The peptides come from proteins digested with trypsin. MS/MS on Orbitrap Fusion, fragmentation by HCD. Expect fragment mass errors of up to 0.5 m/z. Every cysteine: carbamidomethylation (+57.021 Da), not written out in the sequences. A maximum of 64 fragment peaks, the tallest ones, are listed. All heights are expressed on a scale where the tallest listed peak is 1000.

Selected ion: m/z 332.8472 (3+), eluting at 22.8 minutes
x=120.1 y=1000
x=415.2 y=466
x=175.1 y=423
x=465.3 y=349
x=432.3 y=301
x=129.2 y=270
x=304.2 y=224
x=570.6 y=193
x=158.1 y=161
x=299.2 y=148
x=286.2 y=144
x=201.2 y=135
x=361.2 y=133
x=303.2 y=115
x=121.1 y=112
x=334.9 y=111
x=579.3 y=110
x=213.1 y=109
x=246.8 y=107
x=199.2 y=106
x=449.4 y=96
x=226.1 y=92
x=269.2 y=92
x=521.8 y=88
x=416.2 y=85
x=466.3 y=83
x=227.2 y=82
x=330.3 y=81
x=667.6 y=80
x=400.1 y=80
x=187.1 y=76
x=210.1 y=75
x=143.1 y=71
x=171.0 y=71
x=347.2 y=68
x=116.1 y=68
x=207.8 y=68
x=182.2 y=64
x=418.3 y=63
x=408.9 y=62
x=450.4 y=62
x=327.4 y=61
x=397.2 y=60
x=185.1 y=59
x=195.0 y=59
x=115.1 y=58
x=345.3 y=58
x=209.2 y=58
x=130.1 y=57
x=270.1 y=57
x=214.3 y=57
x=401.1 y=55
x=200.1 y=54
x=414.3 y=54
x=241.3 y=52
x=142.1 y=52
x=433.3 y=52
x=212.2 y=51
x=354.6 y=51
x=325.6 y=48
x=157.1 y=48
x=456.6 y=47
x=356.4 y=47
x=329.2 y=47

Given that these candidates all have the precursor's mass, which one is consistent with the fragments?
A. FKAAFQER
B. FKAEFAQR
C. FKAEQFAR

The answer is FKAAFQER, option A. In terms of matched b and y ions, the counts are 9 for A, 5 for B and 4 for C.

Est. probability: 99%
Assignments:
- 120.1: imm. F
- 415.2: y3-NH3
- 175.1: y1
- 432.3: y3
- 304.2: y2
- 158.1: y1-NH3
- 286.2: y2-H2O
- 361.2: y6²⁺
- 579.3: y4
- 416.2: y3-NH3 iso1
- 330.3: b3-NH3
- 418.3: b4
- 433.3: y3 iso1
- 329.2: b3-H2O